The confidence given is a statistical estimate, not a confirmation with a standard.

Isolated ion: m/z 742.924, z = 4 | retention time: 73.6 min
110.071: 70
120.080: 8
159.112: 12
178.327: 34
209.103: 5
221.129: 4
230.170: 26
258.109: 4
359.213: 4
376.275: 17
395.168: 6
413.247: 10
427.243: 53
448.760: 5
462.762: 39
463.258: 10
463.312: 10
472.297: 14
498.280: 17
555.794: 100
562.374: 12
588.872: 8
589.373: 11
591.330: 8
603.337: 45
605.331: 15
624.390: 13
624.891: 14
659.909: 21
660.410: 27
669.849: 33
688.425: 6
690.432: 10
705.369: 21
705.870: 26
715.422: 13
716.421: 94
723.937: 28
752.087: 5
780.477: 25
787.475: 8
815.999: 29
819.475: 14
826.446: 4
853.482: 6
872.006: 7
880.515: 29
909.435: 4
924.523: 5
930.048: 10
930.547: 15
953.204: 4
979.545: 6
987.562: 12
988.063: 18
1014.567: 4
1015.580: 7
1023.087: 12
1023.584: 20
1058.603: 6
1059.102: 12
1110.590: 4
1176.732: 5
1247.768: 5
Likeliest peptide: [TMT6plex]-ELMLHAADVEALQAAK[TMT6plex]EQVSK[TMT6plex]
Posterior probability: 99%
Modifications: a TMT 6/10/11-plex tag on the N-terminus, a TMT 6/10/11-plex tag on K16 and a TMT 6/10/11-plex tag on K21 | Monoisotopic mass: 2967.6672 Da | Share of listed intensity explained: 89% | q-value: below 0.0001 | From protein: Nucleoprotein TPR (TPR, P12270) | Protein positions: 1085-1105
Peak labels:
  376.275 y1
  463.312 y2
  562.374 y3
  690.432 y4
  819.475 y5
  1176.732 y6
  588.872 y6(2+)
  1247.768 y7
  624.390 y7(2+)
  659.909 y8(2+)
  723.937 y9(2+)
  780.477 y10(2+)
  815.999 y11(2+)
  880.515 y12(2+)
  930.048 y13(2+)
  987.562 y14(2+)
  1023.087 y15(2+)
  1058.603 y16(2+)
  359.213 b1
  472.297 b2
  603.337 b3
  716.421 b4
  853.482 b5
  427.243 b5(2+)
  924.523 b6
  462.762 b6(2+)
  498.280 b7(2+)
  1110.590 b8
  555.794 b8(2+)
  605.331 b9(2+)
  669.849 b10(2+)
  705.369 b11(2+)
  715.422 y9-NH3(2+)
  872.006 y12-NH3(2+)
  1014.567 y15-NH3(2+)
  688.425 a4
  209.103 internal HA
  258.109 internal EQ
  395.168 internal HAAD
  110.071 imm H
  230.170 intact tag
  589.373 y6(2+) isotope
  624.891 y7(2+) isotope
  660.410 y8(2+) isotope
  705.870 b11(2+) isotope
  930.547 y13(2+) isotope
  988.063 y14(2+) isotope
  1023.584 y15(2+) isotope
  1059.102 y16(2+) isotope

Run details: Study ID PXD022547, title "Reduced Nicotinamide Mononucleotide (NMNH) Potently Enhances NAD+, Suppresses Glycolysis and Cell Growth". Sample from Homo sapiens. Sample conditions: material: cultured cells. Proteins were proteolysed with trypsin. Instrument used: Orbitrap Fusion Lumos. Fragmentation used: HCD.